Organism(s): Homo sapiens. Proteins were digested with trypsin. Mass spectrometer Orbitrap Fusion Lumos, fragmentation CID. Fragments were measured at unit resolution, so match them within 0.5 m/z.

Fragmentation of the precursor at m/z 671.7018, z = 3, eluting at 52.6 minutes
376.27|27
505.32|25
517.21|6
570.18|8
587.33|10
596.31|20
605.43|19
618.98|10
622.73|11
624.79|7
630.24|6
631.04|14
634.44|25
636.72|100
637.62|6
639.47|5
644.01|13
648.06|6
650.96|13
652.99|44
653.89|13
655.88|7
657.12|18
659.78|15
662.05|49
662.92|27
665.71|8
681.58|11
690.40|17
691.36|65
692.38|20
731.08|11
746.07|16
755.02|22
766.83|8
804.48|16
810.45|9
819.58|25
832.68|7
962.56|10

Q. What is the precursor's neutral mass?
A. 2012.084 Da, found by subtracting 1.00728 from the m/z and multiplying the difference by 3.

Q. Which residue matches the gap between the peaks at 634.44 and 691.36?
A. A difference of 56.92 is observed; it matches glycine (G), residue mass 57.02.

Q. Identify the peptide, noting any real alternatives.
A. YK[TMT6plex]DTQSVSAIGEEK[TMT6plex] (0.99)

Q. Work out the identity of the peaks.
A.
m/z 376.27: y1
m/z 505.32: y2
m/z 634.44: y3
m/z 691.36: y4
m/z 804.48: y5
m/z 962.56: y7
m/z 605.43: b9++
m/z 662.05: b10++
m/z 690.40: b11++
m/z 755.02: b12++
m/z 819.58: b13++
m/z 517.21: b7-H2O++
m/z 596.31: b9-H2O++
m/z 652.99: b10-H2O++
m/z 681.58: b11-H2O++
m/z 746.07: b12-H2O++
m/z 810.45: b13-H2O++
m/z 665.71: prec-H2O+++
m/z 692.38: y4 isotope

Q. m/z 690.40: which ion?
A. You are looking at b11++ at m/z 690.40, which corresponds to the first 11 residues (YKDTQSVSAIG), charge 2+.

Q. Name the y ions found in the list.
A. y1, y2, y3, y4, y5 and y7.

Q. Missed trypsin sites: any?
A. Missed cleavages: 1; C-terminal to K2.